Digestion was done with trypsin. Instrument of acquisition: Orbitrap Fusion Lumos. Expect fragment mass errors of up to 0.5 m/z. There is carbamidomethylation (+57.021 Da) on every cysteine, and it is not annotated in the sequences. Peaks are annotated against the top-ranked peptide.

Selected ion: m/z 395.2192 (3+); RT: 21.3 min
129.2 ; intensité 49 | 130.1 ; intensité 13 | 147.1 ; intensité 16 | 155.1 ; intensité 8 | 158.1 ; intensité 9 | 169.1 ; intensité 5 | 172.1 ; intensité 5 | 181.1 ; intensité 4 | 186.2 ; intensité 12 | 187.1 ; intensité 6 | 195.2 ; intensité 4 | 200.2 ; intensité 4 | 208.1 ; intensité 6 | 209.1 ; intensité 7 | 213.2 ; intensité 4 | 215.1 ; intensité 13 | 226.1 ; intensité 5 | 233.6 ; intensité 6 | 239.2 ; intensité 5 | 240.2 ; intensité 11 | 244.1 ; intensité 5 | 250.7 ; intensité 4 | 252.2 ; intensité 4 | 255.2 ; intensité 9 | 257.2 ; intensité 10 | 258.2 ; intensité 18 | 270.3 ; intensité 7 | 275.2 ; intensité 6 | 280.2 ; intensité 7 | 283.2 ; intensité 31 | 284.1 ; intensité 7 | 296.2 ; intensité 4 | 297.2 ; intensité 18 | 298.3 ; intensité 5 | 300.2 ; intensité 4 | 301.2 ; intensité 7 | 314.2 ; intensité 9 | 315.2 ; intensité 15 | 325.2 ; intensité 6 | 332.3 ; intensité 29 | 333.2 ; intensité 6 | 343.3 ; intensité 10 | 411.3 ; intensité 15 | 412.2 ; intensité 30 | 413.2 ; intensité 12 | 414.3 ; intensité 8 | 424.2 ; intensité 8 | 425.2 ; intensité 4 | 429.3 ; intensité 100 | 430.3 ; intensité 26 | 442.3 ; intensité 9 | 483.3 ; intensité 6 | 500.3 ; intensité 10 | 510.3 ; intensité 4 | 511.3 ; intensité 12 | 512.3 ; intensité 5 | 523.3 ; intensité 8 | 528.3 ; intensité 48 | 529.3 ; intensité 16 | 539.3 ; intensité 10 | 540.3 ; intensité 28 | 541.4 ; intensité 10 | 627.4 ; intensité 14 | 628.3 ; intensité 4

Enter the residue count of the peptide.
Number of residues: 11.

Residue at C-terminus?
K, lysine.

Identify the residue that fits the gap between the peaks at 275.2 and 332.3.
A difference of 57.1 is observed; it matches glycine (G), residue mass 57.0.

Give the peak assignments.
* 147.1 = y1
* 275.2 = y2
* 332.3 = y3
* 186.2 = b2
* 528.3 = b5
* 627.4 = b6
* 129.2 = y1-H2O
* 257.2 = y2-H2O
* 258.2 = y2-NH3
* 315.2 = y3-NH3
* 540.3 = y5-NH3
* 169.1 = b2-NH3
* 296.2 = b3-H2O
* 297.2 = b3-NH3
* 215.1 = b4++ or y4++
* 411.3 = b4-H2O or y4-H2O
* 412.2 = b4-NH3 or y4-NH3
* 429.3 = y4 or b4
* 529.3 = b5 13C
* 541.4 = y5-NH3 13C
* 628.3 = b6 13C

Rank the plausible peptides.
* NAKDVVQPGQK [0.99]

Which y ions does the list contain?
y1, y2 and y3.